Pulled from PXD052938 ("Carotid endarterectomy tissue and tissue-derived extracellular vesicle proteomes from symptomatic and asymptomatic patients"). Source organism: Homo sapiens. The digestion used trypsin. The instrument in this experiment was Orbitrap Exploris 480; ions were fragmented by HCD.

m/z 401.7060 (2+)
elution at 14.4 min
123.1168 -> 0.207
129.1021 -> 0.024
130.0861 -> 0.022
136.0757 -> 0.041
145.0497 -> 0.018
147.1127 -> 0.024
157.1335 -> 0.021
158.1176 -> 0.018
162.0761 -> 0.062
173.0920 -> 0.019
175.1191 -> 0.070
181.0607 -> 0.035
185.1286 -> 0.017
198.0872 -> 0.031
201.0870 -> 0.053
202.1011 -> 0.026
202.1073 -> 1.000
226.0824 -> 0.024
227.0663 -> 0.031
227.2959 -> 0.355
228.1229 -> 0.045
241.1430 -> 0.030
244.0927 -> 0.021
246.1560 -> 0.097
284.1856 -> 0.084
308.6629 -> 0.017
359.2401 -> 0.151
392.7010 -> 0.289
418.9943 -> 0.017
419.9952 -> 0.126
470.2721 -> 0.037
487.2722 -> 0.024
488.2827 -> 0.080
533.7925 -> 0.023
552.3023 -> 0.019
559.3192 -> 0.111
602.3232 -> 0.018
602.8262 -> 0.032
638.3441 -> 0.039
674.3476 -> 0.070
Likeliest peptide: QDAEIAR - 0.99
Modifications: none
Formula: C32H55N11O13
Precursor error: -0.8 ppm
Backbone bonds with an ion: 6 of 6
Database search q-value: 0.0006
Taxon: Homo sapiens
Measured neutral mass: 801.397 Da
Stretches of unproven order: none
Fragment ions:
ion	m/z
parent-H2O++	392.7010
y_3	359.2401
y_5	559.3192
y_2	246.1560
y_4	488.2827
y_6	674.3476
y_1	175.1191
y_4-H2O	470.2721
b_2-NH3	227.0663
b_2-H2O	226.0824
b_2	244.0927